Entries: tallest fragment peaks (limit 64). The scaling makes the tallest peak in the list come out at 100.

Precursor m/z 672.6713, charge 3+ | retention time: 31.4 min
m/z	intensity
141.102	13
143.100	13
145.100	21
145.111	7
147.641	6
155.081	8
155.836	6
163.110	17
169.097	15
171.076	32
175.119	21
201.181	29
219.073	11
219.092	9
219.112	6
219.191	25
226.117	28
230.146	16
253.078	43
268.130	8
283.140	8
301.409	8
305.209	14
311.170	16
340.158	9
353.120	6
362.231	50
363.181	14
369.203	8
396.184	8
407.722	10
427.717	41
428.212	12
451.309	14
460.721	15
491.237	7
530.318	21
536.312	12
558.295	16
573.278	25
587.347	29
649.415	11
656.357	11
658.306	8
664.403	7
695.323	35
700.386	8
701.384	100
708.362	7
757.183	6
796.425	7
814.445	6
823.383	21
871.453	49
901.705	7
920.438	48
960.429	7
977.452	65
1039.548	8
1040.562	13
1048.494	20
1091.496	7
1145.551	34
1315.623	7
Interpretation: (itraq8)-GPAGNP(ox)GPAGPQGFQGMR (very likely, 90%)
Modified residues: an iTRAQ 8-plex tag on the N-terminus and oxidation on P6; Chemical formula: C79[13C]7H134N27[15N]O26S; Precursor error: -1.5 ppm; Bond coverage: 14 of 17; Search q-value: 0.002; Protein: Fibril-forming collagen alpha chain-like (C7M84_006818, A0A423TE44); Location: 412-429; Neutral mass: 2014.992 Da; Residues the ladder does not order: P2-A3, G13-F14, G16-M17
Annotation:
- y1, 175.119
- y3, 363.181
- y4, 491.237
- y6, 695.323
- y7, 823.383
- y8, 920.438
- y8²⁺, 460.721
- y9, 977.452
- y10, 1048.494
- y11, 1145.551
- y11²⁺, 573.278
- y13, 1315.623
- y13²⁺, 658.306
- b1, 362.231
- b3, 530.318
- b4, 587.347
- b5, 701.384
- b6, 814.445
- b7, 871.453
- b9, 1039.548
- y9-NH3, 960.429
- b6-H2O, 796.425
- internal-PA-CO, 141.102
- internal-GP, 155.081
- internal-PA, 169.097
- internal-P(ox)G, 171.076
- internal-PQ, 226.117
- internal-P(ox)GP, 268.130
- internal-GPQ, 283.140
- internal-PAGN, 340.158
- internal-P(ox)GPAG, 396.184
- whole tag, 305.209

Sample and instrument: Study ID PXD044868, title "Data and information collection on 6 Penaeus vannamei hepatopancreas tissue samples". Taxon: Penaeus vannamei. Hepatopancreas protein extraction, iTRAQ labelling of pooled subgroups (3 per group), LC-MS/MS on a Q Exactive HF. Recorded for this sample: material: hepatopancreas; treatment: white spot syndrome virus infection; time: 12 h post infection. The proteins had been digested by trypsin. Acquisition was done on Q Exactive HF.